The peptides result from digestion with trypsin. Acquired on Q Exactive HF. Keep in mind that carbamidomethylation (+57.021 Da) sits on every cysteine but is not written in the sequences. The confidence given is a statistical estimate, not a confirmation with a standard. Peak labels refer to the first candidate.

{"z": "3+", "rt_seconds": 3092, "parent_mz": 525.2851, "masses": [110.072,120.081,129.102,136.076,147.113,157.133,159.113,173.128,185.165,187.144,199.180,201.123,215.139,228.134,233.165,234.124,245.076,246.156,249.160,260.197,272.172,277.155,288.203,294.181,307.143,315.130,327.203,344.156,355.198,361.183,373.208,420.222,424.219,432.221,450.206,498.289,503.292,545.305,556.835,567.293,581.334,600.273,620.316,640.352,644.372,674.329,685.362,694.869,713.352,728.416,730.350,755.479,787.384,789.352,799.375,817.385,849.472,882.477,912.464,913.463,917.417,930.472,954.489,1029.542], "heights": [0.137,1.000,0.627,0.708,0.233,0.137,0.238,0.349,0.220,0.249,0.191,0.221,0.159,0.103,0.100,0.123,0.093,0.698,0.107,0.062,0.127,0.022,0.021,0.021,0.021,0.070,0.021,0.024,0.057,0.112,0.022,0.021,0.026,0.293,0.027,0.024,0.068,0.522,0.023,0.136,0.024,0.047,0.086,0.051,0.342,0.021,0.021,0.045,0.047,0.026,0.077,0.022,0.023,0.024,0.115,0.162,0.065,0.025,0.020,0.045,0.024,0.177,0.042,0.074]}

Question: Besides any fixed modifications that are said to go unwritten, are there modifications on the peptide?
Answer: No reportable modification.

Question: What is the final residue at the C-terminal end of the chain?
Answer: R (arginine).

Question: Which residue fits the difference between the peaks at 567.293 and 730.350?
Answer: They sit 163.057 apart, and that matches tyrosine (Y) (residue mass 163.063).

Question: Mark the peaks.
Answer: imm(F) (120.08), imm(Y) (136.08), int. SI-CO (173.13), int. SI (201.12), y2 (246.16), y3-NH3 (344.16), y3 (361.18), b4 (420.22), y4 (432.22), y5 (545.31), b5 (567.29), y6 (644.37), y12++ (694.87), b6 (730.35), b7-H2O (799.38), b7 (817.39), b8-H2O (912.46), b8 (930.47), b9 (1029.54)

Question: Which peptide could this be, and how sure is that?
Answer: KGYAFYSIVIADAR
P(correct): 99%
Close rivals: n/a

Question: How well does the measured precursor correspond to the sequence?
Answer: The calculated m/z equals 525.2840; accordingly, the error equals +2.2 ppm.

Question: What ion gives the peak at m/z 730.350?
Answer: The annotation at m/z 730.350 is b6, which stands for the first 6 residues (KGYAFY), charge 1+.

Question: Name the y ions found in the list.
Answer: y2, y3, y4, y5, y6 and y12.

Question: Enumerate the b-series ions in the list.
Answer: b4, b5, b6, b7, b8 and b9.